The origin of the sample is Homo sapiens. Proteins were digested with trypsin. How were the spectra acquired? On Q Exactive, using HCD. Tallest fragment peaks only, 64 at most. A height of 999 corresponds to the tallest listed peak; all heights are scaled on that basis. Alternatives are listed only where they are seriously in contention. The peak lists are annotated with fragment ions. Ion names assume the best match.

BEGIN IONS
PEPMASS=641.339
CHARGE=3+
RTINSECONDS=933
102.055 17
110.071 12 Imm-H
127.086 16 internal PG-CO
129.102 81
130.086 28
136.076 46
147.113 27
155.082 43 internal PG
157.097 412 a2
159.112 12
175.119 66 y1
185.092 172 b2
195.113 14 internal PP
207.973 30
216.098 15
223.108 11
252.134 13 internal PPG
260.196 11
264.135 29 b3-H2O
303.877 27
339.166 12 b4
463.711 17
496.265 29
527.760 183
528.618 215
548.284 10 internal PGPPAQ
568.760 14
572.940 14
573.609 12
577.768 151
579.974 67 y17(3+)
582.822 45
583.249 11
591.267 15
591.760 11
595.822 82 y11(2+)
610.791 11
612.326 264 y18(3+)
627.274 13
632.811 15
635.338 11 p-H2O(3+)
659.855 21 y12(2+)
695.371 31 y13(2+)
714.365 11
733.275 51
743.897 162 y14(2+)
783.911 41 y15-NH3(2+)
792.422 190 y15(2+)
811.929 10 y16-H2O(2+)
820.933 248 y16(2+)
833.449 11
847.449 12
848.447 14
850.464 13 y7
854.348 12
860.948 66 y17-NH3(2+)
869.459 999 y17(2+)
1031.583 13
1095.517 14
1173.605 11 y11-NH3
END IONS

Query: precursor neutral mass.
Mass (neutral) 1920.995 Da, computed as (m/z − 1.00728) × 3.

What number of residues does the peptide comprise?
Number of residues: 19.

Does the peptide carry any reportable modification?
No, there is none to report.

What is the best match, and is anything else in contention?
SPPGPPAQPAATPTSPHRR - 99%